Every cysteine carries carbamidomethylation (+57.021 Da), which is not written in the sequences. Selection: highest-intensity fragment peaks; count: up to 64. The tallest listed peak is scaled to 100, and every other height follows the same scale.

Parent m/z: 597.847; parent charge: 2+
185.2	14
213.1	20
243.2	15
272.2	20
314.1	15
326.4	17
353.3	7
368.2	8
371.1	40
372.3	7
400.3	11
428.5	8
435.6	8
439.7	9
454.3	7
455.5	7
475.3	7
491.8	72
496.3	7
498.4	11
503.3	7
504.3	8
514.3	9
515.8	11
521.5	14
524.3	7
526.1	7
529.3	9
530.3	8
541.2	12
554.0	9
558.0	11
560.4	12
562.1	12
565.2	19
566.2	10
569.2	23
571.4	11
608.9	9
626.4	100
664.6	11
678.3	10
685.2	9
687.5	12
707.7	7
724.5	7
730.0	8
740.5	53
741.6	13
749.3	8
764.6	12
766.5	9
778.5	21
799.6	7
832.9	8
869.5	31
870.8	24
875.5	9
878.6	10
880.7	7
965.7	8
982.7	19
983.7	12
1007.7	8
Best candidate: LVIENPEKPR
Reliability: very high
Alternative assignments: none close
Modified residues: none | Molecular formula: C53H91N15O16 | Calculated mass: 1193.6768 Da | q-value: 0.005 | Observed mass: 1193.679 Da | Order not fixed by the main ion series: L1-V2, P9-R10
Interpreted peaks:
626.4 → y5
491.8 → y8 2+
740.5 → y6
371.1 → y6 2+
869.5 → y7
569.2 → b5
778.5 → b7-NH3
213.1 → b2
272.2 → y2
982.7 → y8
326.4 → b3
185.2 → a2
741.6 → y6 isotope
983.7 → y8 isotope
400.3 → y3
529.3 → y4

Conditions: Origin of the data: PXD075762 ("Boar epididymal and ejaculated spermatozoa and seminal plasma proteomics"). Species of origin: Sus scrofa domesticus. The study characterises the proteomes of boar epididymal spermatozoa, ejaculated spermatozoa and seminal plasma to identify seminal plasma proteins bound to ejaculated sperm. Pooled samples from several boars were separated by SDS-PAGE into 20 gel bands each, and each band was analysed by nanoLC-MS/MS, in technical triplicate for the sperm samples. Sample details: strain: Pietrain; material: ejaculated spermatozoa; health: mature fertile; fraction: gel band 19; extract: SDS extraction, SDS-PAGE in-gel tryptic digest. Proteins were cut into peptides with trypsin. Fragment spectra were generated by CID and measured on LTQ Orbitrap Velos. Low-resolution MS/MS; allow 0.5 m/z on fragment masses.